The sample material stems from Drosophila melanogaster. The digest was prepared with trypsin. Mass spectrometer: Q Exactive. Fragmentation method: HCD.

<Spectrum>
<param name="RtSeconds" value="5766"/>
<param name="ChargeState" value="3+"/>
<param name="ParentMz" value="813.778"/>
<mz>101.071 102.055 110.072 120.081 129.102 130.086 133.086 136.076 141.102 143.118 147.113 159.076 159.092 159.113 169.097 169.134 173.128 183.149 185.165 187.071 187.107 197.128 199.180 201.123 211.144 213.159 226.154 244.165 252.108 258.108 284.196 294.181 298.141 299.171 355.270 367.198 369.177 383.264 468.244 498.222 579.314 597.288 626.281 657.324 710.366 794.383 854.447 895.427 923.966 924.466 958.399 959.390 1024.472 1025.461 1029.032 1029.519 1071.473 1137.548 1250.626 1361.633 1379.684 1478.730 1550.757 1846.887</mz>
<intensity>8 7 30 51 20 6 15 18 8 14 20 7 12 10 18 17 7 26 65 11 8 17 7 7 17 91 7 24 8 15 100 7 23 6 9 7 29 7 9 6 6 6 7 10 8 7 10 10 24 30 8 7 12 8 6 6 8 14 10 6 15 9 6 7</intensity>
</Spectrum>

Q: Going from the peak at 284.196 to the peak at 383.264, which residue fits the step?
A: Spacing 99.068 -> valine (V), residue mass 99.068.

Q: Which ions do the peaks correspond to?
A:
102.055 imm. E
110.072 imm. H
120.081 imm. F
129.102 y1-H2O
130.086 y1-NH3
141.102 int. PA-CO
147.113 y1
169.097 int. PA
169.134 int. VP-CO
183.149 int. PL-CO
185.165 a2
197.128 int. VP
211.144 int. PL
213.159 b2
284.196 b3
294.181 y2
298.141 int. PAE
355.270 a4
369.177 int. PAEA
383.264 b4
468.244 int. PAEAV
579.314 int. PLPAEA
597.288 int. PAEAVE
657.324 y5
794.383 y6
895.427 y7
923.966 y16++
924.466 y16++ 13C
1024.472 y8
1029.032 y18++
1137.548 y9
1379.684 y11

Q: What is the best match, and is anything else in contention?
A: VIAVPLPAEAVELLETHSEFFK (confidence 99%)

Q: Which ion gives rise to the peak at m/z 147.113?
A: That peak, m/z 147.113, is y1: the last residue (K), charge 1+.

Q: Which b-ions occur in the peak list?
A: b2, b3 and b4.

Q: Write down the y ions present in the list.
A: y1, y2, y5, y6, y7, y8, y9, y11, y16 and y18.

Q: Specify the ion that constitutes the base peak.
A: The peak at m/z 284.196 comes from b3, that is, the first 3 residues (VIA), charge 1+.